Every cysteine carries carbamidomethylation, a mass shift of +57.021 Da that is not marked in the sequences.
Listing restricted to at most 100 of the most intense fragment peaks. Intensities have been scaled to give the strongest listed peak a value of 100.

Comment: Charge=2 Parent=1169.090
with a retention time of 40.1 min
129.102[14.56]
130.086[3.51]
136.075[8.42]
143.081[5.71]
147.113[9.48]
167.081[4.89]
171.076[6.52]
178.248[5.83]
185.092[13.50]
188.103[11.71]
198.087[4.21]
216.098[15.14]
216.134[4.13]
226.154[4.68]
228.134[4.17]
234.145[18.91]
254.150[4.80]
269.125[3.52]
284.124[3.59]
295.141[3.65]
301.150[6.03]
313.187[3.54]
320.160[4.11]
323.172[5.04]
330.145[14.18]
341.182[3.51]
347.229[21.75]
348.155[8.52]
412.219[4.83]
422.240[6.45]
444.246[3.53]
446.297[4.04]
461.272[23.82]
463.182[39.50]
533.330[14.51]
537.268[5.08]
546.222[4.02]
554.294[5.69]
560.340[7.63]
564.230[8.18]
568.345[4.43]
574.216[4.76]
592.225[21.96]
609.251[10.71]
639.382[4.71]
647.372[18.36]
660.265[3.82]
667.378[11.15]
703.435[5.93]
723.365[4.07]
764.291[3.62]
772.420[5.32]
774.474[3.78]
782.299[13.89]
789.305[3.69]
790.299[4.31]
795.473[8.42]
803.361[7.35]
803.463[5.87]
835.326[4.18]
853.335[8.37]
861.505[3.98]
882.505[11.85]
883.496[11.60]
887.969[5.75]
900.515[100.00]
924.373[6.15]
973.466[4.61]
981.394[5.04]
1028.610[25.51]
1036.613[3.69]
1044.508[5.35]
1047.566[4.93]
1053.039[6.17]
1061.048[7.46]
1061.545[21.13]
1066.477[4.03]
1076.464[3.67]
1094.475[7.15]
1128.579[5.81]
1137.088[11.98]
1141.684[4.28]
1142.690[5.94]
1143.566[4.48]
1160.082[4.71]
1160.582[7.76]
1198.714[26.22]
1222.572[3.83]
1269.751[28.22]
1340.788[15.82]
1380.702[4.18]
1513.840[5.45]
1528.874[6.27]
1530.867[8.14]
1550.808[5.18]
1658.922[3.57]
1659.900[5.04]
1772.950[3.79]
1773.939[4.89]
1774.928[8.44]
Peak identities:
147.113 y1
347.229 y3
446.297 y4
533.330 y5
703.435 y7
774.474 y8
861.505 y9
1047.566 y11
1380.702 y14
1550.808 y16
226.154 b2
412.219 b4
129.102 y1-H2O
130.086 y1-NH3
723.365 b7-CH4SO
1137.088 precursor-CH4SO++
1160.082 precursor-H2O++
1160.582 precursor-NH3++
Leading candidate: KPADM[+15.9949]EVGLAVM[+31.9898]GESAGISVSIK, 35%

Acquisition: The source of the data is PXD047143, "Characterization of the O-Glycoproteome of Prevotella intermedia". The sample analysed here came from Prevotella intermedia ATCC 25611 = DSM 20706. Conditions of this sample: strain: ATCC 25611. The digesting enzyme was trypsin. Instrument | Orbitrap Fusion Lumos.